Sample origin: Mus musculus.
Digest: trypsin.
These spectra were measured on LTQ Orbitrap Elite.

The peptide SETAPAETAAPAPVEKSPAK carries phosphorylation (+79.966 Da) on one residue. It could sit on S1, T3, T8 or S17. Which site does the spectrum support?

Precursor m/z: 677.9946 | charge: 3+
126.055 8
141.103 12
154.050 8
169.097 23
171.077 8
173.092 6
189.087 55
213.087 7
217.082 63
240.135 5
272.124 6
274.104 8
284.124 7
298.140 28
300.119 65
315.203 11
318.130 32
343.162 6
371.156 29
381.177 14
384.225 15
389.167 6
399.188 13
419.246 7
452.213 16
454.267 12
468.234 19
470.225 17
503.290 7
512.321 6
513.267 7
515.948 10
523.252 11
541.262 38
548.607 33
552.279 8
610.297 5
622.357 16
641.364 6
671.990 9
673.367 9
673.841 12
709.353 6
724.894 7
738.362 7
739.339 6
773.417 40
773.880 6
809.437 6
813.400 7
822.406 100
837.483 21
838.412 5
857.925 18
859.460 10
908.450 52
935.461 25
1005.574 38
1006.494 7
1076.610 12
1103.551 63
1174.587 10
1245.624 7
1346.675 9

The modified site is S17, giving SETAPAETAAPAPVEKS[+79.9663]PAK. Take y8++ at 468.234, y8+ at 935.461 and y10+ at 1103.551: this evidence fits S17 and not T8. For b3+ at 318.130, y16++ at 822.406 and y10+ at 1103.551, S17 gives a match and placement on T3 gives none. b2+ at 217.082, y16++ at 822.406 and y10+ at 1103.551 can be matched with the modification on S17, but not with it on S1.

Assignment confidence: 99%
Peak labels: 141.103 = AP-CO internal, 169.097 = AP internal, 173.092 = TA internal, 189.087 = a2+, 217.082 = b2+, 240.135 = APA internal, 298.140 = PAE internal, 300.119 = b3-H2O+, 315.203 = y3+, 318.130 = b3+, 371.156 = b4-H2O+, 384.225 = y4-H3PO4+, 389.167 = b4+, 399.188 = ETAP internal, 419.246 = y8-H3PO4++, 454.267 = PVEK internal, 468.234 = y8++, 470.225 = PAETA internal, 503.290 = y10-H3PO4++, 512.321 = y5-H3PO4+, 541.262 = PAETAA internal, 552.279 = y10++, 610.297 = y5+, 622.357 = PAPVEK internal, 641.364 = y6-H3PO4+, 671.990 = precursor-H2O+++, 673.841 = y13++, 724.894 = y15-H3PO4++, 738.362 = y14++, 739.339 = y6+, 773.417 = y16-H3PO4++, 773.880 = y15++, 813.400 = y16-H2O++, 822.406 = y16++, 837.483 = y8-H3PO4+, 838.412 = y7+, 857.925 = y17++, 859.460 = y18-H3PO4++, 908.450 = y18++, 935.461 = y8+, 1005.574 = y10-H3PO4+, 1006.494 = y9+, 1076.610 = y11-H3PO4+, 1103.551 = y10+, 1174.587 = y11+, 1245.624 = y12+, 1346.675 = y13+